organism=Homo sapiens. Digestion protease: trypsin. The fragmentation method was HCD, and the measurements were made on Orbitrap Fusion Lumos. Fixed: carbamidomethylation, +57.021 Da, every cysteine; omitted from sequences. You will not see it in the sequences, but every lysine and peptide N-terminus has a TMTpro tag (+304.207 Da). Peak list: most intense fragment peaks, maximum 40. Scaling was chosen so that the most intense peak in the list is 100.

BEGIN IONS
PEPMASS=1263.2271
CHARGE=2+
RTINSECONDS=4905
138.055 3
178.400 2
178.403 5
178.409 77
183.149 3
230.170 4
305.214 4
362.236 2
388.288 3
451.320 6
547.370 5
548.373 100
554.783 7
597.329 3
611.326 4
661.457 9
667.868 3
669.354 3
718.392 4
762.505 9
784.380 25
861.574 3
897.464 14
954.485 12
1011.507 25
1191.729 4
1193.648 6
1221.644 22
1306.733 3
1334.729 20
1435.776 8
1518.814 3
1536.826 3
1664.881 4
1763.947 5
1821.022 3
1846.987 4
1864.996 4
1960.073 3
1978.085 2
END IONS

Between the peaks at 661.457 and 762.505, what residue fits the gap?
Here the gap is 101.048, a match for threonine (T) with its residue mass of 101.048.

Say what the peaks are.
y1 (451.32), y2 (548.37), y3 (661.46), y4 (762.51), y5 (861.57), y8 (1191.73), b1 (362.24), b4 (669.35), b5 (784.38), b6 (897.46), b7 (954.49), b8 (1011.51), b10 (1221.64), b11 (1334.73), b12 (1435.78), b13 (1536.83), b14 (1664.88), b15 (1763.95), b16 (1865.00), b17 (1978.09), b13-18 (1518.81), b16-18 (1846.99), b17-18 (1960.07), a10 (1193.65), a11 (1306.73), tag ion (305.21)

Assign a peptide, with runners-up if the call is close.
GSYGDLGGPIITTQVTIPK
Estimated confidence: very high, 99%

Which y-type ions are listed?
y1, y2, y3, y4, y5 and y8.

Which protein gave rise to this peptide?
Heterogeneous nuclear ribonucleoprotein K (HNRNPK, P61978), residues 378 to 396.